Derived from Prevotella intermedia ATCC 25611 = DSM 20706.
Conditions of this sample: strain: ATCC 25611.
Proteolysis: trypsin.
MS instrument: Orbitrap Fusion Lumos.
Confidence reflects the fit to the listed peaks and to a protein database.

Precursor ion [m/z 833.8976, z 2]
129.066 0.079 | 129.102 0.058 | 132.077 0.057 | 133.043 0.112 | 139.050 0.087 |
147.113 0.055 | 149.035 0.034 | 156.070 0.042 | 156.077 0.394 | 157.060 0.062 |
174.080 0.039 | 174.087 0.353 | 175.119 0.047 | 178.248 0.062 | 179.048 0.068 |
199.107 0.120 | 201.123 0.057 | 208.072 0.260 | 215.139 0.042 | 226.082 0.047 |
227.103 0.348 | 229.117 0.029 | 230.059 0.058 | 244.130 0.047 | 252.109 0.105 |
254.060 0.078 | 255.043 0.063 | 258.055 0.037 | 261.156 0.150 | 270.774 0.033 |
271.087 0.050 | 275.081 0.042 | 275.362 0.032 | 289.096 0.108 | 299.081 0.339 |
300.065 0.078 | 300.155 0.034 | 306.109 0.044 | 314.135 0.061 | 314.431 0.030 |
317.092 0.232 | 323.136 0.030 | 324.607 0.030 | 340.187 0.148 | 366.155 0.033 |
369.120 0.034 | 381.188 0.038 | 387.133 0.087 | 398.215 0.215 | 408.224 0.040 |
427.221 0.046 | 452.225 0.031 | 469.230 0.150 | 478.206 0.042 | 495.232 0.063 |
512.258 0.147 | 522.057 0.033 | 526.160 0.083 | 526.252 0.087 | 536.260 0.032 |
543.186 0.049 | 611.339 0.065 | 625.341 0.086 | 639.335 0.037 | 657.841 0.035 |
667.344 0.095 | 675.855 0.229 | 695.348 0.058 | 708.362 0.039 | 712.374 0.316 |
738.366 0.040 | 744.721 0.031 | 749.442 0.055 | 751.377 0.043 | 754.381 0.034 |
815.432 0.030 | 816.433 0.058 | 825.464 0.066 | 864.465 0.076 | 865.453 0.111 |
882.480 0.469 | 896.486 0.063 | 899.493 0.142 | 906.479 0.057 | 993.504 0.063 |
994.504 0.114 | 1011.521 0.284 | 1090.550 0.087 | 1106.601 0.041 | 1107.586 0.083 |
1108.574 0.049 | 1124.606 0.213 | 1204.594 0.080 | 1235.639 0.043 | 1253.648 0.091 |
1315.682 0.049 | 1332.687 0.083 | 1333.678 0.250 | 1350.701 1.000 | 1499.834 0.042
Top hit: [Acetyl]-NC[Carbamidomethyl]PELEGISLNHNK (prob. 0.80)
Measured neutral mass: 1665.781 Da
Ion assignments:
m/z 129.066: a1
m/z 129.102: y1-H2O
m/z 133.043: immonium C(cam)
m/z 147.113: y1
m/z 157.060: b1
m/z 199.107: internal-PE-CO
m/z 201.123: internal-IS
m/z 227.103: internal-PE
m/z 244.130: y2-NH3
m/z 252.109: internal-NH
m/z 261.156: y2
m/z 289.096: a2
m/z 299.081: b2-H2O
m/z 300.065: b2-NH3
m/z 300.155: internal-LEG
m/z 317.092: b2
m/z 340.187: internal-PEL
m/z 366.155: internal-NHN
m/z 369.120: internal-C[Carbamidomethyl]PE-H2O
m/z 381.188: y3-NH3
m/z 387.133: internal-C[Carbamidomethyl]PE
m/z 398.215: y3
m/z 452.225: internal-SLNH
m/z 469.230: internal-PELE
m/z 495.232: y4-NH3
m/z 512.258: y4
m/z 526.160: b4-NH3
m/z 526.252: internal-PELEG
m/z 543.186: b4
m/z 625.341: y5
m/z 639.335: internal-PELEGI
m/z 667.344: y12-NH3²⁺
m/z 675.855: y12²⁺
m/z 695.348: y6-NH3
m/z 712.374: y6
m/z 825.464: y7
m/z 864.465: y8-H2O
m/z 865.453: y8-NH3
m/z 882.480: y8
m/z 993.504: y9-H2O
m/z 994.504: y9-NH3
m/z 1011.521: y9
m/z 1106.601: y10-H2O
m/z 1107.586: y10-NH3
m/z 1124.606: y10
m/z 1235.639: y11-H2O
m/z 1253.648: y11
m/z 1332.687: y12-H2O
m/z 1333.678: y12-NH3
m/z 1350.701: y12